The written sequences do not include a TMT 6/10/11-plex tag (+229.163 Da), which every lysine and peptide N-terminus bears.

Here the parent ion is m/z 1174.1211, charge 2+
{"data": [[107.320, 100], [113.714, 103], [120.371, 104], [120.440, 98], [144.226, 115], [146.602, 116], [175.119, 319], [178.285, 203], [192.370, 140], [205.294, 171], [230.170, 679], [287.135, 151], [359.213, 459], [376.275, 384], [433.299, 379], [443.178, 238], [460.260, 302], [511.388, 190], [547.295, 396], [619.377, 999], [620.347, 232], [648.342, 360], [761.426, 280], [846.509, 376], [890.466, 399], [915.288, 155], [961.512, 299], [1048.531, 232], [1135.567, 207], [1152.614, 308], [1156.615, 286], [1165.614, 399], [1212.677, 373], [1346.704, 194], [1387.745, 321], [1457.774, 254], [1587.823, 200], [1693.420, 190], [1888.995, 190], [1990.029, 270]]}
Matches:
* ETSTLEASSPLWTGQILER (almost certain)
Calculated mass: 2346.2270 Da
Share of listed intensity explained: 48%
Backbone bonds with an ion: 10 of 18
Protein's organism: Canis lupus
Labelled peaks: 230.17 tag ion, 359.21 b_1, 890.47 b_6, 1165.61 p-NH3(2+), 547.30 b_3, 1212.68 y_10, 648.34 b_4, 175.12 y_1, 460.26 b_2, 961.51 b_7, 761.43 b_5, 1457.77 y_13, 620.35 a_4, 1048.53 b_8, 1135.57 b_9, 287.14 y_2-NH3

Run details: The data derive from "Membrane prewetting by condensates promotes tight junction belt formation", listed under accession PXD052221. The sample under study is from Canis lupus familiaris. Sample conditions: strain: MDCK-II. Digestion was done with trypsin. Instrument | Orbitrap Fusion Lumos.